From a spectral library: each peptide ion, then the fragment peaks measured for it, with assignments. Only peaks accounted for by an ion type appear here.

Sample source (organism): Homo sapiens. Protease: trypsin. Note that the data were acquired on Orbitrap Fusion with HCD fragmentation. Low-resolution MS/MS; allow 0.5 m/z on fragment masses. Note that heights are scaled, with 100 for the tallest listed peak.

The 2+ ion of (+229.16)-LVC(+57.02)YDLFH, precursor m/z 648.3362
120.09 17 (immonium F)
136.14 8 (immonium Y)
156.07 73 (y1+)
285.18 7 (y2-H2O+)
303.17 13 (y2+)
315.30 8 (a1+)
343.32 16 (b1+)
414.46 4 (a2+)
416.29 3 (y3+)
442.39 19 (b2+)
531.41 2 (y4+)
574.44 2 (a3+)
602.44 19 (b3+)
603.47 3 (b3+ isotope)
737.55 3 (a4+)
765.50 5 (b4+)
880.53 100 (b5+)
881.47 8 (b5+ isotope)
953.64 6 (y7+)
965.60 7 (a6+)
993.63 26 (b6+)
994.63 3 (b6+ isotope)
1112.72 8 (a7+)
1140.71 10 (b7+)
1141.72 4 (b7+ isotope)
Confidence in the match: confident